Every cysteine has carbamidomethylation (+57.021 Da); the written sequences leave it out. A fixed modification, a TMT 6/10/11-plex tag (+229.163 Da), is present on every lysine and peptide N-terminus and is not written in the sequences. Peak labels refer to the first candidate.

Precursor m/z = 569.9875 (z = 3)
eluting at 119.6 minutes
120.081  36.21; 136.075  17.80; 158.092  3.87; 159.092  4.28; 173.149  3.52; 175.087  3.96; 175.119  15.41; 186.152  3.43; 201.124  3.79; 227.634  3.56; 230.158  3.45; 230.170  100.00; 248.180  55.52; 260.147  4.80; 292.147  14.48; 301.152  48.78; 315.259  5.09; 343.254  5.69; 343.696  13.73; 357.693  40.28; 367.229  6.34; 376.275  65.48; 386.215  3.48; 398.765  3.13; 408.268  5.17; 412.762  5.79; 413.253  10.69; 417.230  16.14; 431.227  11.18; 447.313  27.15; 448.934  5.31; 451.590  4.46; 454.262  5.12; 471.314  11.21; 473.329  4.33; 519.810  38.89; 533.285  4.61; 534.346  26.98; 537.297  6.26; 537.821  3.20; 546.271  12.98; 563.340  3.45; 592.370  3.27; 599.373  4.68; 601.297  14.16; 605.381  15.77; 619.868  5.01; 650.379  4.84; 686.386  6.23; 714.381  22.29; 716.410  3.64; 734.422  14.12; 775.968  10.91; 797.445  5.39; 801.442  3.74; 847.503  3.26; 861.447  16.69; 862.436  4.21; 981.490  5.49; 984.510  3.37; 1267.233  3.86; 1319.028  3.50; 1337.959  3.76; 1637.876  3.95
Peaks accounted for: 376.275 -> y1 +K; 447.313 -> y2 +A; 534.346 -> y3 +S; 605.381 -> y4 +A; 734.422 -> y5 +E; 847.503 -> y6 +I; 367.229 -> b1 +H; 454.262 -> b2 +S; 227.634 -> b2^2+; 601.297 -> b3 +M[Oxidation]; 301.152 -> b3^2+; 714.381 -> b4 +L; 357.693 -> b4^2+; 861.447 -> b5 +F; 431.227 -> b5^2+; 716.410 -> y5-18; 537.297 -> b3-64; 292.147 -> b3-18^2+; 650.379 -> b4-64; 797.445 -> b5-64; 686.386 -> a4; 120.081 -> Imm-F; 230.170 -> cleaved tag
Potential peptides:
  HSM[Oxidation]LFIEASAK (0.99)
Modified residues: oxidation on M3 | Molecular formula: C71[13C]8H128N16[15N]2O21S | Explained intensity: 60% | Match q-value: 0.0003 | From protein: Ras-related protein Rab-18 (RAB18, Q9NP72) | Organism: Homo sapiens | Measured neutral mass: 1706.941 Da

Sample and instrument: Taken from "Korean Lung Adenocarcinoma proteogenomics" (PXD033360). The specimen is from Homo sapiens. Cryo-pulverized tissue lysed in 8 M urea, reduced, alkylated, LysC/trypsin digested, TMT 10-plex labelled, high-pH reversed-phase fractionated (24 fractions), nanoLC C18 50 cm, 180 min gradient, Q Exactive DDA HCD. Protease used: trypsin. Fragmentation: HCD; instrument: Q Exactive.